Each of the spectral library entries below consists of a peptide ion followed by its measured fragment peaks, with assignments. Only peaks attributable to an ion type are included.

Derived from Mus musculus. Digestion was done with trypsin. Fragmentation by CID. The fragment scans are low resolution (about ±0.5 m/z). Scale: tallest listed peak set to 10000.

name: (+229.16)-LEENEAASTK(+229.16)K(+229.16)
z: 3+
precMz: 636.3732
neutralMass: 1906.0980
mass_to_charge: [343.2,376.2,377.2,417.7,461.4,472.1,473.3,497.0,532.4,583.3,597.0,601.4,630.5,654.0,715.2,716.3,718.7,766.3,782.9,834.3,915.2,916.3]
rel: [1459,3745,262,1088,3966,2081,414,3685,7140,1636,1288,3073,10000,4611,814,282,2787,1846,5069,573,1072,423]
ann: ["b1","y1","y1 M+1","y3 2+","y4 2+","b2","b2 M+1","y5 2+","y6 2+","b3-H2O","y7 2+","b3","precursor-H2O 3+","y8 2+","b4","b4 M+1","y9 2+","b10 2+","y10 2+","y3","b6","b6 M+1"]
Confidence: firm

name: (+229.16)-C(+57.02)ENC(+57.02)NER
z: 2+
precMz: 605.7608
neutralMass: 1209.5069
mass_to_charge: [175.2,362.2,390.3,391.4,418.2,491.3,519.1,520.2,560.1,578.1,597.2,633.2,634.2,692.2,793.2,821.2,907.3,908.3,1008.3,1036.4,1037.6]
rel: [322,396,931,237,288,563,3372,455,1334,332,10000,1303,210,2402,1049,781,1030,140,507,3788,368]
ann: ["y1","a1","b1","b1 M+1","y3","a2","b2","b2 M+1","y4-H2O","y4","precursor-H2O 2+","b3","b3 M+1","y5","b4","y6","b5","b5 M+1","a6","b6","b6 M+1"]
Confidence: firm

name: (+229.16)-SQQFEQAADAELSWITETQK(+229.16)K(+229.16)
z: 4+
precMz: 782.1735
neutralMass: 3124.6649
mass_to_charge: [367.4,376.2,377.3,431.4,481.9,546.4,597.0,653.3,716.5,717.9,720.4,746.6,765.3,790.2,818.3,846.5,902.1,911.2,967.5,1004.1,1017.9,1133.0,1234.6]
rel: [2391,5604,1108,5195,4012,7543,8342,8038,1513,7316,1051,10000,9673,8883,4292,2482,9260,2668,6199,1901,3311,1728,753]
ann: ["y2 2+","y1","y1 M+1","y3 2+","y4 2+","y5 2+","y6 2+","b10 2+","y2-NH3","b11 2+","b4","y8 2+","b12-H2O 2+","y9 2+","b13 2+","y10 2+","b14-H2O 2+ or y11-H2O 2+","y11 2+ or b14 2+","b15 2+","y13 2+","b16 2+","b18 2+","b9"]
Confidence: firm

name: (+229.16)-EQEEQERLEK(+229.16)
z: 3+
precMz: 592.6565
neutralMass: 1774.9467
mass_to_charge: [331.3,376.4,377.3,388.0,452.4,505.3,506.4,516.5,579.8,581.1,587.0,588.3,616.3,617.2,618.3,619.4,645.3,701.0,709.9,745.2,746.2,873.3,874.3,1002.2,1003.3]
rel: [495,3565,740,4890,652,3522,942,9449,3201,10000,4594,552,4890,1135,3597,1344,1108,5491,7244,4431,1920,1054,738,1775,1010]
ann: ["a1","y1","y1 M+1","y4 2+ or y7 3+","y5 2+","y2","y2 M+1","y6 2+","b7 2+","y7 2+","precursor-H2O 3+","a3","b3","b3 M+1","y3","y3 M+1","y8 2+","b9 2+","y9 2+","b4","b4 M+1","b5","b5 M+1","b6","b6 M+1"]
Confidence: firm

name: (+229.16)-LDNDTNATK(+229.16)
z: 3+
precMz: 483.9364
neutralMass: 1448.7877
mass_to_charge: [331.7,376.2,377.2,394.7,442.7,451.6,477.1,477.9,537.8,548.1,788.3]
rel: [394,1038,168,306,757,479,985,10000,1278,302,333]
ann: ["y4 2+","y1","y1 M+1","b5 2+","b6-H2O 2+","b6 2+","y2","precursor-H2O 3+","b8 2+","y3","b5"]
Confidence: firm

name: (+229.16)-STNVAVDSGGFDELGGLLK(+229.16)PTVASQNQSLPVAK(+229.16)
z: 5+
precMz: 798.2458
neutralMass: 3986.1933
mass_to_charge: [322.2,376.2,447.2,643.3,644.3,702.2,774.0,925.0,981.5,1160.3]
rel: [838,488,648,2869,702,251,10000,912,1210,864]
ann: ["y4 2+","y1","y2","y4","y4 M+1","b5","b19 3+","b17 2+","b18 2+","b19 2+"]
Confidence: firm